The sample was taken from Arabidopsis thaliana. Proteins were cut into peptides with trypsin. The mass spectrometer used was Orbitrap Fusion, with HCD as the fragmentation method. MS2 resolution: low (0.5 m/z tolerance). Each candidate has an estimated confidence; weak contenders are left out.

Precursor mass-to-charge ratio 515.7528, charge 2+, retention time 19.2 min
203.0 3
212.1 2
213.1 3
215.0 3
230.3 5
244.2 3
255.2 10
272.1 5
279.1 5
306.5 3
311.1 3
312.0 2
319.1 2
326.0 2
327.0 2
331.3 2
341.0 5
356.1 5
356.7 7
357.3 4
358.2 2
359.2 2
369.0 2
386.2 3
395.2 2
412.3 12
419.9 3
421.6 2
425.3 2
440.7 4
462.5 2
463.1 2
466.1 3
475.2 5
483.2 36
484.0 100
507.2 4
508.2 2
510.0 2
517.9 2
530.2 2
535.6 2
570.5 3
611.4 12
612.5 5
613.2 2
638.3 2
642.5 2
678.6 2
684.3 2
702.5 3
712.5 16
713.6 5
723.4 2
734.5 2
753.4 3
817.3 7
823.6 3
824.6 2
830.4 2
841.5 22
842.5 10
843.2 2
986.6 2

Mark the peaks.
  272.1 y2
  386.2 y3
  483.2 y4
  611.4 y5
  712.5 y6
  356.7 y6^2
  841.5 y7
  319.1 b2
  255.2 y2-17
  412.3 y7-18^2
  612.5 y5+i
  713.6 y6+i
  842.5 y7+i

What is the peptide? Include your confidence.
{"(+42.01)-M(+15.99)ETKPNPR": "99%"}